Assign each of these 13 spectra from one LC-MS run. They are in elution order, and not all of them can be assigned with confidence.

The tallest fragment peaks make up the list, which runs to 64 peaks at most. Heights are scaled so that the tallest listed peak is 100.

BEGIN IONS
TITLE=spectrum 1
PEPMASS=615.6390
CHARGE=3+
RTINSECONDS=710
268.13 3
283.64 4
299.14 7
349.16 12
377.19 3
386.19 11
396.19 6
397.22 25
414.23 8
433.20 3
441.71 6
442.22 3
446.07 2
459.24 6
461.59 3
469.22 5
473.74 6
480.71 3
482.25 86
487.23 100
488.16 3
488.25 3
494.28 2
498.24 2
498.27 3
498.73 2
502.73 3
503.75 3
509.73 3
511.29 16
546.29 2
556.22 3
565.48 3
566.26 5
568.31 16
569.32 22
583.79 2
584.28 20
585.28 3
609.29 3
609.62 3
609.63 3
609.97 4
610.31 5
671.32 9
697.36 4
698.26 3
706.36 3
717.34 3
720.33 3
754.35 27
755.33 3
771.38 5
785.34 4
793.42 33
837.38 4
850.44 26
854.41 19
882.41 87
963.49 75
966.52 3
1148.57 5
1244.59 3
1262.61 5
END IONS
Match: RGESGPP(ox)GQP(ox)GPQGPP(ox)GPK
Match probability: 70%
Other contenders: other (30%)
Peak identities: 487.23 b(5), 882.41 b(9), 482.25 y(10)^2, 963.49 y(10), 793.42 y(8), 754.35 b(8), 850.44 y(9), 397.22 y(8)^2, 584.28 b(6), 854.41 a(9), 511.29 y(5), 568.31 y(6), 349.16 b(7)^2, 671.32 y(14)-17^2, 414.23 y(4), 299.14 int(P(ox)GQ), 396.19 int(PP(ox)GQ), 473.74 y(10)-17^2, 441.71 b(9)^2, 610.31 prec-18^3 M+2, 469.22 b(5)-18, 566.26 b(6)-18, 1148.57 y(12), 283.64 b(6)-18^2, 609.97 prec-18^3 M+1, 268.13 int(GPP(ox)), 609.63 prec-18^3, 1244.59 y(13)-17, 433.20 b(9)-17^2, 498.24 b(10)^2

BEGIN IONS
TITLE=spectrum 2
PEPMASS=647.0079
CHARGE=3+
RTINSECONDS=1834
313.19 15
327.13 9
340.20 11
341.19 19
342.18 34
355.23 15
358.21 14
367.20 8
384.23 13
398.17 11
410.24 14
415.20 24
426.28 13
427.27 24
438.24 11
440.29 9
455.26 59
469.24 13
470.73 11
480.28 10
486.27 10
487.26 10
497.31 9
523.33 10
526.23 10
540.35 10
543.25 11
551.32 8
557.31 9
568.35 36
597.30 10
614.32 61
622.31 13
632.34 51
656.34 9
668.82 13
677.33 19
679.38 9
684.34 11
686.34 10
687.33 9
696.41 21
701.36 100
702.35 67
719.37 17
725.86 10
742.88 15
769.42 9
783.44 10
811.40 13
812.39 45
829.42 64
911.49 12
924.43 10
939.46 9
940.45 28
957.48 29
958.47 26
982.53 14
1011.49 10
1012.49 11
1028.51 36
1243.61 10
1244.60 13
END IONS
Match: no confident match

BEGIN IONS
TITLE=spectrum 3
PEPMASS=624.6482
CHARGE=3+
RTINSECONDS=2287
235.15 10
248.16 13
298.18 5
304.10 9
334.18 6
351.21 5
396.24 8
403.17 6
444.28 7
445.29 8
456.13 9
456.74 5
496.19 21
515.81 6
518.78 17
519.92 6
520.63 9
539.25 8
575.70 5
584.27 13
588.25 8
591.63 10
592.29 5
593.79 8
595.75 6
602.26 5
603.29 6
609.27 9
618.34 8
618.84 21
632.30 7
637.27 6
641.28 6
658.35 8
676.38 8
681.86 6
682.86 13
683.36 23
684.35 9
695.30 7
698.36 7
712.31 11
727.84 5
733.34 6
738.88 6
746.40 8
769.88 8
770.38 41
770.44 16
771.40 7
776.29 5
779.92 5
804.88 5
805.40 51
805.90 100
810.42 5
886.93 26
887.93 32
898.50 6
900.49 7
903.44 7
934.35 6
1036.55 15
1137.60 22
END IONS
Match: VYAC(pam)EVTHQGLS(-h2o)SPVTK
Match probability: 40%
Other contenders: VYAC(pam)EVTHQGLSS(-h2o)PVTK (40%); other (20%)
Peak identities (first sequence): 805.40 y(15)^2, 886.93 y(16)^2, 770.44 y(8), 248.16 y(2), 682.86 y(13)^2, 235.15 a(2), 591.63 y(16)^3, 609.27 a(5), 618.34 y(12)^2, 769.88 y(14)^2, 444.28 y(4), 334.18 b(3), 898.50 y(9), 637.27 b(5), 403.17 int(C(pam)EV), 298.18 int(PVT)

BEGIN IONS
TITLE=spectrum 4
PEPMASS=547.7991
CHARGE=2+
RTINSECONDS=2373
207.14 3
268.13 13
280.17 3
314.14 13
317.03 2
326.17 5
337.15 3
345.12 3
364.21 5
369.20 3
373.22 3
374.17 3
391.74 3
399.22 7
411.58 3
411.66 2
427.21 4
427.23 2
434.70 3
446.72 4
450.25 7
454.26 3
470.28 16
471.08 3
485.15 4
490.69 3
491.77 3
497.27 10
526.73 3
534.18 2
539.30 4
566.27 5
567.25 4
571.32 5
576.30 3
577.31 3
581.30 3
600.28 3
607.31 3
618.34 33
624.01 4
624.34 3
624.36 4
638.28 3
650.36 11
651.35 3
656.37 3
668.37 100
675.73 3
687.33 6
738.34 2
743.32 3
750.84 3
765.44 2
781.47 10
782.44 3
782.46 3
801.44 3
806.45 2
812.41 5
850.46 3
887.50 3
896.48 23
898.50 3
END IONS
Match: TPS(fo)LPTPPTR
Match probability: 85%
Other contenders: other (15%)
Backbone bonds with an ion: 7 of 9
Peak identities: 668.37 y(6), 896.48 y(8), 470.28 y(4), 314.14 b(3), 650.36 y(6)-18, 497.27 y(9)^2, 399.22 a(4), 326.17 y(6)-17^2, 571.32 y(5), 427.21 b(4), 607.31 b(6)-18, 373.22 y(3), 651.35 y(6)-17

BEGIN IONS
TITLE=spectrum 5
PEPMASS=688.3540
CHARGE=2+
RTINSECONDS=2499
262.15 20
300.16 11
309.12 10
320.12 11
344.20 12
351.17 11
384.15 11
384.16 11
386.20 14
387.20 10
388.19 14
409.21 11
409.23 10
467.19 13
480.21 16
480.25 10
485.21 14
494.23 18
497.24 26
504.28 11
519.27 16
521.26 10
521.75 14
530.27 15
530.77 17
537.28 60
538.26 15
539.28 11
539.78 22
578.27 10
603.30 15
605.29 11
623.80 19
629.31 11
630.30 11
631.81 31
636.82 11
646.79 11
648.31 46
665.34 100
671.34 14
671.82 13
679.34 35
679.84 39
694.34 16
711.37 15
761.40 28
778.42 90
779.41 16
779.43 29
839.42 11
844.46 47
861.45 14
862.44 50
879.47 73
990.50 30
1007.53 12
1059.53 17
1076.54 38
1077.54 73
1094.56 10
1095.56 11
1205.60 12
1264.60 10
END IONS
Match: LGES(-h2o)QTLQQFSR
Match probability: 85%
Other contenders: other (15%)
Backbone bonds with an ion: 10 of 11
Peak identities: 665.34 y(5), 778.42 y(6), 879.47 y(7), 537.28 y(4), 862.44 y(7)-17, 648.31 y(5)-17, 679.84 prec-17^2, 1076.54 y(9), 679.34 prec-18^2, 631.81 y(11)^2, 990.50 y(8)-17, 761.40 y(6)-17, 497.24 b(5), 262.15 y(2), 1059.53 y(9)-17, 519.27 y(4)-18, 480.21 b(5)-17, 694.34 b(7)-17, 530.27 y(9)-17^2, 711.37 b(7), 603.30 y(10)^2, 861.45 y(7)-18, 1007.53 y(8), 1205.60 y(10), 300.16 b(3), 839.42 b(8), 409.21 y(3), 351.17 b(4)-18, 384.16 int(GES(-h2o)Q)

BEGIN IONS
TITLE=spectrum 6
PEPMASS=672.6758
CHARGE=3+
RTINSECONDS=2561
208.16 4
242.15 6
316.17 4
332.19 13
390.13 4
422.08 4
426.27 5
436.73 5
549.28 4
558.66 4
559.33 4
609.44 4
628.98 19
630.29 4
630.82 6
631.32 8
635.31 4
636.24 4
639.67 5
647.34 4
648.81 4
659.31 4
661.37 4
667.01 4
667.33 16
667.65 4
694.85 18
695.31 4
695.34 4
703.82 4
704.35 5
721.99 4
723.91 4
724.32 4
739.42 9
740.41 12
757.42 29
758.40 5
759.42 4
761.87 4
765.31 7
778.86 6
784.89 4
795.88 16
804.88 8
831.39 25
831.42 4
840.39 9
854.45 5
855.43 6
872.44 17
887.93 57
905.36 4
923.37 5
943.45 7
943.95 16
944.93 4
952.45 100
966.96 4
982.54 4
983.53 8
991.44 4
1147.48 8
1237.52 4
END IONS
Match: LQIASDE(-h2o)NYKDPTNLQGK
Match probability: 20%
Other contenders: LQIAS(-h2o)DENYKDPTNLQGK (5%); LQIASD(-h2o)ENYKDPTNLQGK (5%); other (70%)
Peak identities (first sequence): 887.93 y(16)^2, 757.42 y(7), 831.39 y(15)^2, 694.85 y(12)^2, 872.44 y(8), 795.88 y(14)^2, 332.19 y(3), 739.42 y(7)-18, 983.53 y(9)-17, 631.32 y(11)-17^2 M+1, 943.45 y(17)-17^2, 242.15 b(2), 855.43 y(8)-17, 630.82 y(11)-17^2, 436.73 y(8)^2, 426.27 b(4), 854.45 y(8)-18, 667.01 prec-17^3, 559.33 y(5), 630.29 b(11)^2, 982.54 y(9)-18

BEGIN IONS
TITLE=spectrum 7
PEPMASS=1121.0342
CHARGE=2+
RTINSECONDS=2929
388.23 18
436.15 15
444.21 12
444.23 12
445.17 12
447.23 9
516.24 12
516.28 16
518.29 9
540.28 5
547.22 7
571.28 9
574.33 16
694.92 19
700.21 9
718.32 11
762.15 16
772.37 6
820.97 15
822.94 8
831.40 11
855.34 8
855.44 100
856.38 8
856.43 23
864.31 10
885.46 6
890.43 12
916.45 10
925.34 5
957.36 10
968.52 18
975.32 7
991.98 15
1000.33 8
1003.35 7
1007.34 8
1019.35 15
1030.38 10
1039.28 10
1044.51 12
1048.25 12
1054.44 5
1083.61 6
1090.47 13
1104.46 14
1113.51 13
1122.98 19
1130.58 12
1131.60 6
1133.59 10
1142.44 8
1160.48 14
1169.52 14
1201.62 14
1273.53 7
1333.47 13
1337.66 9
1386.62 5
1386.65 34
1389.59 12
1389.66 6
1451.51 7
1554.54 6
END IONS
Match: NTNDANS(fo)C(pam)QIIIPQNQVNR
Match probability: 20%
Other contenders: (fo)-NTNDANSC(pam)QIIIPQNQVNR (15%); other (65%)
Peak identities (first sequence): 855.44 y(7), 968.52 y(8), 388.23 y(3), 1160.48 b(10), 445.17 b(4), 890.43 y(15)-17^2, 1142.44 b(10)-18, 1273.53 b(11), 1386.62 b(12)

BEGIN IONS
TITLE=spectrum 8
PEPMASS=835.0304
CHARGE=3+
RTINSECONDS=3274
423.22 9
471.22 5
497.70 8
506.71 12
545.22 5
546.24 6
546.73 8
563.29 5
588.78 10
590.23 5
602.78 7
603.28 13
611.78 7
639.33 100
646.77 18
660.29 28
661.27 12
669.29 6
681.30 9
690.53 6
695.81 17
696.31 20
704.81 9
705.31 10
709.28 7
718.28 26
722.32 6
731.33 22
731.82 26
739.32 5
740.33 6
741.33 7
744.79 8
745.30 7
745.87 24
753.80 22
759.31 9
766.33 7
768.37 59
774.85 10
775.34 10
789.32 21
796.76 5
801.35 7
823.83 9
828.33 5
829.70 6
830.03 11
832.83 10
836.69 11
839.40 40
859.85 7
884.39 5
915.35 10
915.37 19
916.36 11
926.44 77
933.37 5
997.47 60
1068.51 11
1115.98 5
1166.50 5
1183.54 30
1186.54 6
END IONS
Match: TATC(pam)HSSSS(ph)PPIDAASAEPYGFR
Match probability: 50%
Other contenders: TATC(pam)HSSS(ph)SPPIDAASAEPYGFR (20%); T(ph)ATC(pam)HSSSSPPIDAASAEPYGFR (10%); TATC(pam)HS(ph)SSSPPIDAASAEPYGFR (5%)
Peak identities (first sequence): 639.33 y(5), 926.44 y(8), 997.47 y(9), 768.37 y(6), 839.40 y(7), 1183.54 y(11), 718.28 b(13)^2, 745.87 y(14)^2, 753.80 b(14)^2, 789.32 b(15)^2, 915.37 b(9)-98, 506.71 b(10)-98^2, 1068.51 y(10), 832.83 b(16)^2, 705.31 b(14)-98^2 M+1, 423.22 int(PPID), 704.81 b(14)-98^2, 823.83 b(16)-18^2, 759.31 b(7), 744.79 b(14)-18^2, 709.28 b(13)-18^2, 611.78 b(12)-98^2, 669.29 b(13)-98^2, 740.33 b(15)-98^2, 1166.50 y(11)-17, 828.33 b(8)-18, 1115.98 b(22)-98^2

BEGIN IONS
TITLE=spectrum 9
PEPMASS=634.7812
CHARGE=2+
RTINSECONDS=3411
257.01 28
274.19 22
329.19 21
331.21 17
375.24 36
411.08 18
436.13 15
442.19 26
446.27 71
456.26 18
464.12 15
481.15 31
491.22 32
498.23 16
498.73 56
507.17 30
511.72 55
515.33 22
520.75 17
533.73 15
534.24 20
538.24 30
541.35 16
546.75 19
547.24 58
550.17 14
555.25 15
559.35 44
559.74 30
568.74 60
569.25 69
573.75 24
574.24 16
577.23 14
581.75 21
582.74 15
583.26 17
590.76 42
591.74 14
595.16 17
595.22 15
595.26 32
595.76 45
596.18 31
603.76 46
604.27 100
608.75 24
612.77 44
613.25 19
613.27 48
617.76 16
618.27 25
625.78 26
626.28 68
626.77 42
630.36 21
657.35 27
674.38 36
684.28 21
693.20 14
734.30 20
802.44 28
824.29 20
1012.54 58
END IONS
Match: DNLAQDLATVR, carrying an iron(III) ion in place of three protons (+52.911 Da) at an undetermined site
Match probability: 90%
Peak identities: 446.27 y(4), 559.35 y(5), 375.24 y(3), 674.38 y(6), 802.44 y(7), 657.35 y(6)-17, 625.78 prec-18^2, 274.19 y(2), 595.16 b(5), 541.35 y(5)-18

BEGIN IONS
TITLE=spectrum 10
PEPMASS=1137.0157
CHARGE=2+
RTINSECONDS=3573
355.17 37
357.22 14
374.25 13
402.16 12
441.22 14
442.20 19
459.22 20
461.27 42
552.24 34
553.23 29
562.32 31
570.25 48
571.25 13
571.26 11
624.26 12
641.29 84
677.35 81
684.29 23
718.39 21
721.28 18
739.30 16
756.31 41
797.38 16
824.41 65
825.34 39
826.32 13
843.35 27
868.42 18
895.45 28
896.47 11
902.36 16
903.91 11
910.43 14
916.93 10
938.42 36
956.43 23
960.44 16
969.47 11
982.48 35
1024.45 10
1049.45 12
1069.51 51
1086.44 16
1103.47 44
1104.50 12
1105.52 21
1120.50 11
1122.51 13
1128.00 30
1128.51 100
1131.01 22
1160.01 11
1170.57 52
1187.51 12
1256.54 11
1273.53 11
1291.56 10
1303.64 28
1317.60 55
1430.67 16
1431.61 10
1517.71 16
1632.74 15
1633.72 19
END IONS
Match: DLNSQADS(fo)LMTSSAFDTSQVK
Match probability: 20%
Other contenders: DLNS(fo)QADSLMTSSAFDTSQVK (10%); other (70%)
Peak identities (first sequence): 1128.51 prec-17^2, 677.35 y(6), 824.41 y(7), 1170.57 y(11), 1069.51 y(10), 1103.47 b(10), 461.27 y(4), 982.48 y(9), 562.32 y(5), 1128.00 prec-18^2, 895.45 y(8), 1086.44 b(10)-17, 357.22 y(3)-17, 374.25 y(3), 402.16 int(SQAD), 1187.51 b(11)-17, 1273.53 b(12)-18, 1291.56 b(12), 1431.61 b(14)-18

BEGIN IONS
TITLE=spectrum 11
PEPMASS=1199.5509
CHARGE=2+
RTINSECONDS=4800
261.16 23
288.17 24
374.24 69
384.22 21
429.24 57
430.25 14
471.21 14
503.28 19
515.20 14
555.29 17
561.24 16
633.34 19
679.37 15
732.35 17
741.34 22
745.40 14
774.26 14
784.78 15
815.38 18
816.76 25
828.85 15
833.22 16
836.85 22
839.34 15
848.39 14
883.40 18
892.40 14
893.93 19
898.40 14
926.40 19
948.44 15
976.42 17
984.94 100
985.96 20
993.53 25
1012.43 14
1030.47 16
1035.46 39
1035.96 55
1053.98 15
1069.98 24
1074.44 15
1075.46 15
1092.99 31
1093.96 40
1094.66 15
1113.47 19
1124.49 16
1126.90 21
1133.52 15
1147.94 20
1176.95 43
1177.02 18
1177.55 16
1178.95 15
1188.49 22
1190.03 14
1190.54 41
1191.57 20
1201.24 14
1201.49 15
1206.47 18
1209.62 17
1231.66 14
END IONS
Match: IVDTPC(pam)NEMNTDTFLEEINK with an M+1 precursor
Match probability: 70%
Other contenders: other (30%)
Peak identities: 984.94 y(16)^2, 374.24 y(3), 429.24 b(4), 1035.96 y(17)^2 M+1, 1190.54 prec-17^2, 1035.46 y(17)^2, 1092.99 y(18)^2, 993.53 y(8), 261.16 y(2), 1188.49 b(10), 1191.57 y(10)-18, 926.40 b(8)-17, 503.28 y(4), 976.42 y(16)-17^2, 1209.62 y(10), 1074.44 b(9), 1133.52 y(19)-18^2, 1190.03 prec-18^2, 745.40 y(6)

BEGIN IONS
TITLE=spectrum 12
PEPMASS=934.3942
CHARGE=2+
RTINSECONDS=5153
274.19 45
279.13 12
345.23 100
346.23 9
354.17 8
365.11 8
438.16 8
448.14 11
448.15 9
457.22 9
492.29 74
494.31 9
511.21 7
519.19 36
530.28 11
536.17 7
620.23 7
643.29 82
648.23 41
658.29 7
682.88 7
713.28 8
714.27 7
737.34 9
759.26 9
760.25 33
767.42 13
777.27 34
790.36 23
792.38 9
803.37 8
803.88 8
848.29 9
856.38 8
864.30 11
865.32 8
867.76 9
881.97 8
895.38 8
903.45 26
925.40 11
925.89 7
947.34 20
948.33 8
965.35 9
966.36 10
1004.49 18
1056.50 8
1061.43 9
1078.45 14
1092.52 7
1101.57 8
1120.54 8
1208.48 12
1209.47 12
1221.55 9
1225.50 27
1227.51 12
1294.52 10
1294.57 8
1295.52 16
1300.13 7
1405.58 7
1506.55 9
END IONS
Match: M(ox)EGNAEESTLFC(triox)FAVR
Match probability: 90%
Backbone bonds with an ion: 11 of 15
Peak identities: 345.23 y(3), 643.29 y(5), 492.29 y(4), 274.19 y(2), 648.23 b(6), 519.19 b(5), 777.27 b(7), 760.25 b(7)-17, 1225.50 b(11), 903.45 y(7), 790.36 y(6), 947.34 b(9)-18, 1004.49 y(8), 1078.45 b(10), 1208.48 b(11)-17, 864.30 b(8), 925.40 prec-18^2, 966.36 b(9) M+1, 759.26 b(7)-18, 965.35 b(9), 1506.55 b(13)-17, 448.15 b(4), 1061.43 b(10)-17, 948.33 b(9)-17, 620.23 a(6), 925.89 prec-17^2

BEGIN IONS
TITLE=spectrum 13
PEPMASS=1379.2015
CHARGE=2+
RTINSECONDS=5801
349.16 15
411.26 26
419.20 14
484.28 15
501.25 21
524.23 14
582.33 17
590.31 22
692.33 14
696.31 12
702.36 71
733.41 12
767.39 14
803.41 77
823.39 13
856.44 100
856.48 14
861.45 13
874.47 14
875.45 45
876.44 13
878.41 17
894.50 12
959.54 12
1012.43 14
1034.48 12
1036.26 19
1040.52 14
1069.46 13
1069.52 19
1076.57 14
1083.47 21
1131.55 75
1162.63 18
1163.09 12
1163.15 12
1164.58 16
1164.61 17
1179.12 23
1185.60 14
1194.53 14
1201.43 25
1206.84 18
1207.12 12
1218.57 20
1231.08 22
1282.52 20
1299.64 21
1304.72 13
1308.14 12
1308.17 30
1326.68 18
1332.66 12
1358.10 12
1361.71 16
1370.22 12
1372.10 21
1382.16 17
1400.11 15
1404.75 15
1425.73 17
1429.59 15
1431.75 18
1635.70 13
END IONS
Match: AAPYWITAPQN(deam)LVLSPGEDGTLIC(pam)R
Match probability: 20%
Other contenders: AAPYWITAPQ(deam)NLVLSPGEDGTLIC(pam)R (5%); other (75%)
Peak identities (first sequence): 856.44 b(8)-18, 803.41 b(7), 1131.55 y(10), 702.36 b(6), 1308.17 y(23)^2, 1299.64 y(23)-17^2, 1218.57 y(11), 349.16 y(2), 1076.57 y(20)-17^2, 733.41 y(6), 1034.48 y(9)

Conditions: In terms of species, the sample is from Homo sapiens. Conditions of this sample: material: cerebral cortex; clinical group: Alzheimer disease; extract: sarkosyl-insoluble fraction. Enzymatic digestion was performed using trypsin. The mass spectrometer used for acquisition was timsTOF Pro.